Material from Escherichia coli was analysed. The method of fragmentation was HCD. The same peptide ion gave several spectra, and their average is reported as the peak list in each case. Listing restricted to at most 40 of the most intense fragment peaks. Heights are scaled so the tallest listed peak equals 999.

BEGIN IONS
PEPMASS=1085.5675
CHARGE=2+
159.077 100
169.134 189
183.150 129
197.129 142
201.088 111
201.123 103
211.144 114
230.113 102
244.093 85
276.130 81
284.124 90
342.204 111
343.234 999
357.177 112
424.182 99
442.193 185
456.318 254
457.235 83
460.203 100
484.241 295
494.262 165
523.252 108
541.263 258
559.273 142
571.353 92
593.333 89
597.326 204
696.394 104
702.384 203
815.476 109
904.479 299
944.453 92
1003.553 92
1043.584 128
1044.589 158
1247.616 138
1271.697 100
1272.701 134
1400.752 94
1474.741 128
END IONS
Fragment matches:
m/z 183.150: a2
m/z 211.144: b2
m/z 342.204: internal EIV
m/z 357.177: internal NIE
m/z 457.235: internal IEDV
m/z 484.241: b5
m/z 494.262: y4
m/z 593.333: y5
m/z 597.326: b6
m/z 696.394: b7
m/z 904.479: y8
m/z 1003.553: y9
m/z 1247.616: y11
m/z 1474.741: y13
Candidates, best first:
- PLSGEIVNIEDVPDVVFAEK [0.90]
Mods: none
Molecular formula: C98H156N22O33
Calculated mass: 2169.1205 Da
Bonds covered: 9 of 19